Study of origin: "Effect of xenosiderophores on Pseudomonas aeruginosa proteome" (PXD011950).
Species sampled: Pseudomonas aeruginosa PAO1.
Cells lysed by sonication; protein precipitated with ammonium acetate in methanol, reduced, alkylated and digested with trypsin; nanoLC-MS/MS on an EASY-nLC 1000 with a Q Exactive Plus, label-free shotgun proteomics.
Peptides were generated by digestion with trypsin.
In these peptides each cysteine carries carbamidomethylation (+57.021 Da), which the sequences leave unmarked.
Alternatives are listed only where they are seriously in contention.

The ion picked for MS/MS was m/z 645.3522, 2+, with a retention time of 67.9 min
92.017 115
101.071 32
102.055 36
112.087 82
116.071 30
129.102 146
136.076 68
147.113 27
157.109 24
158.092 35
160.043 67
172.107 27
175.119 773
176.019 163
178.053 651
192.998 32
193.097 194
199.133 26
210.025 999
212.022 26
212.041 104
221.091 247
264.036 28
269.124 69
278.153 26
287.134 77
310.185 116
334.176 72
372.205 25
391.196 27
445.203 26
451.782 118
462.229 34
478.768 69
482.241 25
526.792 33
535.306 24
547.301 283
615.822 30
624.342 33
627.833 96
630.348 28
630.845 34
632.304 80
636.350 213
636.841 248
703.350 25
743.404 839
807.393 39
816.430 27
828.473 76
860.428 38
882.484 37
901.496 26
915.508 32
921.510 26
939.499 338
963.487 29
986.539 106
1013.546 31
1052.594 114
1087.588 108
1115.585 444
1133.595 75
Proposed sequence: GYLGRPALSAER
Match probability: 99%
Mods: none; Calculated monoisotopic mass: 1288.6888 Da; Share of listed intensity explained: 58%; Cleavages seen: 8 of 11; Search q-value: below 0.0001; Taxon: Pseudomonas aeruginosa; Observed mass: 1288.690 Da; Order not shown by the fragments: G1-Y2, P6-L8
Fragment matches:
| m/z | ion |
|---|---|
| 743.40 | y7 |
| 175.12 | y1 |
| 1115.59 | b11 |
| 939.50 | y9-17 |
| 547.30 | b5 |
| 636.84 | p-17(2+) |
| 221.09 | b2 |
| 636.35 | p-18(2+) |
| 193.10 | a2 |
| 1052.59 | y10-17 |
| 1087.59 | a11 |
| 986.54 | b10 |
| 112.09 | R-17 immonium |
| 287.13 | y2-17 |
| 828.47 | b8 |
| 334.18 | b3 |
| 478.77 | y9(2+) |
| 136.08 | Y immonium |
| 882.48 | y8-17 |
| 102.06 | E immonium |
| 158.09 | y1-17 |
| 462.23 | y4 |
| 526.79 | y10-17(2+) |
| 915.51 | b9 |
| 391.20 | b4 |
| 445.20 | y4-17 |
| 372.21 | y7(2+) |
| 535.31 | y10(2+) |
| 157.11 | y1-18 |